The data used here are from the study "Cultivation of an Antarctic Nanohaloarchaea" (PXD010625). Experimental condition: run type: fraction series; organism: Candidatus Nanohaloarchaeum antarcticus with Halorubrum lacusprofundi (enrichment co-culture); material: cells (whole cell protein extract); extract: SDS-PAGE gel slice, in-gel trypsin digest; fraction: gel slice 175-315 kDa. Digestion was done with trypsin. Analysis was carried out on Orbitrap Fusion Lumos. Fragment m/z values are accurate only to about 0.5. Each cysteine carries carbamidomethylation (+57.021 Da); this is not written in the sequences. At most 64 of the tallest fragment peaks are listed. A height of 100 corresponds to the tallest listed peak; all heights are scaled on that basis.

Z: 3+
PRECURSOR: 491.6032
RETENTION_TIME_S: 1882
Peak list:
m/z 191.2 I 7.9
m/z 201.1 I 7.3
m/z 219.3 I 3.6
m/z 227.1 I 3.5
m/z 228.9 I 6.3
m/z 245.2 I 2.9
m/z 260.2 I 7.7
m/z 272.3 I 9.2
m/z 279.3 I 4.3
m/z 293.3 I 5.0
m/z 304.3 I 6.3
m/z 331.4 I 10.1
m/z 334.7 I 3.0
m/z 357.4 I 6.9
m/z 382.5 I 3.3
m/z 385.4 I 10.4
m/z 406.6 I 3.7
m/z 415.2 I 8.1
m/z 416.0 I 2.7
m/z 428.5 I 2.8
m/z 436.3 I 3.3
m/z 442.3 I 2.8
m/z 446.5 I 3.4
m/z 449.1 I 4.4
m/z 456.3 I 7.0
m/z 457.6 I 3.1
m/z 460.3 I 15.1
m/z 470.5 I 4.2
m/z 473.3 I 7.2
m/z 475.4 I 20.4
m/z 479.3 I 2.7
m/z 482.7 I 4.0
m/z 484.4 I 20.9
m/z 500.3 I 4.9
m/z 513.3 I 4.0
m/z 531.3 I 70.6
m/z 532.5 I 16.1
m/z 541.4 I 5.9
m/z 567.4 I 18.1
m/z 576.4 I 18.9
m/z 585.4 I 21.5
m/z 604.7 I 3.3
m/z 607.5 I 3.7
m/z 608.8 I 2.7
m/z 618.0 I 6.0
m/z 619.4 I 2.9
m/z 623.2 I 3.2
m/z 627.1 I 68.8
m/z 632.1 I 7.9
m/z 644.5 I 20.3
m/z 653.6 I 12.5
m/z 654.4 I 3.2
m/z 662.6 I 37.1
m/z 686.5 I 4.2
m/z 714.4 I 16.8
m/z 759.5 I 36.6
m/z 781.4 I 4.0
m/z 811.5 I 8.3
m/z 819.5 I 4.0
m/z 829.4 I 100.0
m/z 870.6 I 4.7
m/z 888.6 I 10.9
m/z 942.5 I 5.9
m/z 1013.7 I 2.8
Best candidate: VREVTEDIAEALK (0.99)
Mods: none; Formula: C63H109N17O23; Theoretical neutral mass: 1471.7882 Da; Precursor mass error: -0.3 ppm; Share of listed intensity explained: 54%; Precursor neutral mass: 1471.788 Da
Marked peaks:
260.2,y2
331.4,y3
385.4,b3
415.2,b7^2
460.3,y4
484.4,b4
531.3,y5
532.5,y5 iso1
567.4,b5-H2O
585.4,b5
607.5,b11^2
644.5,y6
714.4,b6
759.5,y7
811.5,b7-H2O
829.4,b7
888.6,y8
942.5,b8
1013.7,b9